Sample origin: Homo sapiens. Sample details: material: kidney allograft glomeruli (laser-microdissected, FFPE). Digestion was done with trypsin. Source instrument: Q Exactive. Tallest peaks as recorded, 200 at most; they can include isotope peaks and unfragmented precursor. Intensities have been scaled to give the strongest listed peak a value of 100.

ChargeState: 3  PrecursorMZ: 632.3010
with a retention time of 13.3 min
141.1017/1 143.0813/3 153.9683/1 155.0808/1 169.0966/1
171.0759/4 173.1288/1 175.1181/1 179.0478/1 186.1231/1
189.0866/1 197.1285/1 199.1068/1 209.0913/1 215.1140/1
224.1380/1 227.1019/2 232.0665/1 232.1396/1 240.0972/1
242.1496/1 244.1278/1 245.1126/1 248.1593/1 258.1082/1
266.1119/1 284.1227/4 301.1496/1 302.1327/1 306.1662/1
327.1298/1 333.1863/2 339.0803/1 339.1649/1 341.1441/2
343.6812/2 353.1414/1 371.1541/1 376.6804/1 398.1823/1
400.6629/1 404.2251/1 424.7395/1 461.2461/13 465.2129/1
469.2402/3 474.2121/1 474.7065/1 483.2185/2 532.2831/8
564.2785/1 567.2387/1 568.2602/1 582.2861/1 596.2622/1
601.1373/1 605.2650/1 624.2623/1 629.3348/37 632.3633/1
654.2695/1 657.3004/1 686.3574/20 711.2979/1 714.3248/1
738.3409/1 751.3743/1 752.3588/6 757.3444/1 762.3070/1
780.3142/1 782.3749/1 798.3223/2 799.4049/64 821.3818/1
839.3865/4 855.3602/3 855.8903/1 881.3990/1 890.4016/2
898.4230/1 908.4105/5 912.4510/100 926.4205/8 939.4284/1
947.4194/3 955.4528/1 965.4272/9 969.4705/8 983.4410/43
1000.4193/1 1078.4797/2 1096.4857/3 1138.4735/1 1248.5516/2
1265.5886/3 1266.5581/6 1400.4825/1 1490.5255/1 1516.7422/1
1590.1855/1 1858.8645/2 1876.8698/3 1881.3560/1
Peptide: KGP(+15.99)P(+15.99)GP(+15.99)P(+15.99)GSSGP(+15.99)P(+15.99)GPAGATGR, 75%
Observed mass: 1893.881 Da
Marked peaks: 143.0813 int GP(+15.99)-CO | 155.0808 int GP | 169.0966 b2-NH3 | 171.0759 int GP(+15.99) | 175.1181 y1 | 186.1231 b2 | 199.1068 int P(+15.99)P(+15.99)-CO | 215.1140 y2-NH3 | 227.1019 int P(+15.99)P(+15.99) | 232.1396 y2 | 240.0972 int P(+15.99)GS-H2O | 258.1082 int P(+15.99)GS | 284.1227 int GP(+15.99)P(+15.99) | 301.1496 int AGAT | 306.1662 y7-H2O++ | 333.1863 y3 | 339.1649 b7-H2O++ | 341.1441 int GP(+15.99)P(+15.99)G | 343.6812 y8++ | 371.1541 int P(+15.99)P(+15.99)GS | 376.6804 b8++ | 404.2251 y4 | 461.2461 y5 | 469.2402 b5 | 483.2185 b11-H2O++ | 532.2831 y6 | 564.2785 b6-H2O | 567.2387 int P(+15.99)P(+15.99)GP(+15.99)P(+15.99)G | 582.2861 b6 | 596.2622 b13-H2O++ | 629.3348 y7 | 657.3004 y15++ | 686.3574 y8 | 752.3588 b8 | 782.3749 y9-NH3 | 799.4049 y9 | 821.3818 b9-H2O | 839.3865 b9 | 898.4230 a10 | 908.4105 b10-H2O | 912.4510 y10 | 926.4205 b10 | 955.4528 a11 | 965.4272 b11-H2O | 969.4705 y11 | 983.4410 b11 | 1078.4797 b12-H2O | 1096.4857 b12 | 1248.5516 b14-H2O | 1266.5581 b14